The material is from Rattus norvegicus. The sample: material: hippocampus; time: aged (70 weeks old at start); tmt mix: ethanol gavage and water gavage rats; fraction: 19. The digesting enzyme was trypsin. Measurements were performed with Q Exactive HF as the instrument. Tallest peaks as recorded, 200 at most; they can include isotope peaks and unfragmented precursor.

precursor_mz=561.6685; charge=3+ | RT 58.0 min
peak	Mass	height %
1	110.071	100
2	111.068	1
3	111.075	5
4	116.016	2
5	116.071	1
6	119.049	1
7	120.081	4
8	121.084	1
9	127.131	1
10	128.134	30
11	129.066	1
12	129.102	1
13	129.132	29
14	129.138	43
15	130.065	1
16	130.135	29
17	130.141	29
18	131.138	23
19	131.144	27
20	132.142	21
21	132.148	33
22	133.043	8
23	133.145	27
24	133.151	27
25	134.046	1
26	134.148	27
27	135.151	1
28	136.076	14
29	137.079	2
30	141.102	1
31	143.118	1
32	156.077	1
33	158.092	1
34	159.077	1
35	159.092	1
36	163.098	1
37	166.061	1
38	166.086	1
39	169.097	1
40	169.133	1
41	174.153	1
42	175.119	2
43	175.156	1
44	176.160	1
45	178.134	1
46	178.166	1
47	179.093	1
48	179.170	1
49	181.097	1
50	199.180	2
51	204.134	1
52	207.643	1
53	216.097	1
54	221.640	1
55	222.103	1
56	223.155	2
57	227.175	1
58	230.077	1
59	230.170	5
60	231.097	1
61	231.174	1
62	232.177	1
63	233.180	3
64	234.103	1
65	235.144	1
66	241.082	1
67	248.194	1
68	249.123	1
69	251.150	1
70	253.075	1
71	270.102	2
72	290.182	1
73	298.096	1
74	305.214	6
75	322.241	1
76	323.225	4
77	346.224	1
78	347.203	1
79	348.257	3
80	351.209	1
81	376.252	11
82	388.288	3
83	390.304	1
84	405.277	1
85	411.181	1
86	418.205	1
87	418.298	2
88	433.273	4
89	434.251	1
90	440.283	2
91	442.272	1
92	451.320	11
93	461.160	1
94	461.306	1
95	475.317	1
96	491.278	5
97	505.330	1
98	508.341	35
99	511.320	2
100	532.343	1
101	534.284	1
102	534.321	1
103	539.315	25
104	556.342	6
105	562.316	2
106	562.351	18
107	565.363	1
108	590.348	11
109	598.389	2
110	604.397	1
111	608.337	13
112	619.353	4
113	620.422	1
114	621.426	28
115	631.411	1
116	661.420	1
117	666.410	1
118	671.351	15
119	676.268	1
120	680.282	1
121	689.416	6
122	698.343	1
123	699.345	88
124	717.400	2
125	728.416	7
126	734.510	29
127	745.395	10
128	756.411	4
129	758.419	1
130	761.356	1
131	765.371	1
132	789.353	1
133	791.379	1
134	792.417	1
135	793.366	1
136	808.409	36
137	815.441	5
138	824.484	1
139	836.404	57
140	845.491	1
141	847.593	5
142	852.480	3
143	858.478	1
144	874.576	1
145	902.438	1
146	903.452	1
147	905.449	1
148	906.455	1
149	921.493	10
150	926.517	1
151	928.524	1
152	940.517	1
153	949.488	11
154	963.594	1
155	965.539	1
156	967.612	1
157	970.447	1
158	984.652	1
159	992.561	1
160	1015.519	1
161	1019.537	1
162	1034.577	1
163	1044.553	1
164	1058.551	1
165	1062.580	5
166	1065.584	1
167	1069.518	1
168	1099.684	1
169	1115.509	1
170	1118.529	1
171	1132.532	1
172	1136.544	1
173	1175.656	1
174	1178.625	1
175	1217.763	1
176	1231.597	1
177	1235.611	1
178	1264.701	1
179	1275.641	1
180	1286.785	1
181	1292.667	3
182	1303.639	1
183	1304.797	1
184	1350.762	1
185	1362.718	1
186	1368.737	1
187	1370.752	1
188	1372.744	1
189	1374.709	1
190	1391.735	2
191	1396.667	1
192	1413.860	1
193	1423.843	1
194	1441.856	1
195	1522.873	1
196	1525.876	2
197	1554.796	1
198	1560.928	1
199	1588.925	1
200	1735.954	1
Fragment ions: y(1) (451.320) | y(2) (508.341) | y(3) (621.426) | y(4) (734.510) | y(5) (847.593) | y(6) (984.652) | b(1) (376.252) | b(2) (539.315) | b(3) (699.345) | b(4) (836.404) | b(5) (949.488) | b(6) (1062.580) | b(7) (1175.656) | y(3)-NH3 (604.397) | b(6)-H2O (1044.553) | a(1) (348.257) | a(2) (511.320) | a(3) (671.351) | a(4) (808.409) | a(5) (921.493) | a(6) (1034.577) | internal-IL-CO (199.180) | internal-HI-CO (223.155) | internal-IL (227.175) | internal-HI (251.150) | internal-C(+57.02)H-CO (270.102) | internal-C(+57.02)H (298.096) | internal-C(+57.02)HI (411.181) | internal-YC(+57.02)H (461.160) | H immonium (110.071) | C(cam) immonium (133.043) | Y immonium (136.076) | whole tag (305.214) | tag reporter (127.131) | tag reporter (128.134) | tag reporter (129.132) | tag reporter (129.138) | tag reporter (130.135) | tag reporter (130.141) | tag reporter (131.138) | tag reporter (131.144) | tag reporter (132.142) | tag reporter (132.148) | tag reporter (133.145) | tag reporter (133.151) | tag reporter (134.148) | tag reporter (135.151) | H immonium+i (111.075) | C(cam) immonium+i (134.046) | Y immonium+i (137.079)
Plausible peptides: {"(+304.21)-AYC(+57.02)HILLGK(+304.21)": "firm"}
Theoretical neutral mass: 1681.9835 Da; Precursor error: +0.1 ppm; Explained intensity: 80%; Backbone bonds with an ion: 8 of 8; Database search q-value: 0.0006; Protein: Protein SGT1 homolog (Sugt1, B0BN85); Protein positions: 52-60; Species: Rattus norvegicus; Observed mass: 1681.984 Da
Looks chimeric with: (+304.21)-QWHLGC(+57.02)FK(+304.21) [z=3] - y(2) (598.389) | b(2) (619.353) | b(3) (756.411) | y(3) (758.419) | y(4) (815.441) | b(5) (926.517) | y(5) (928.524) | y(6) (1065.584)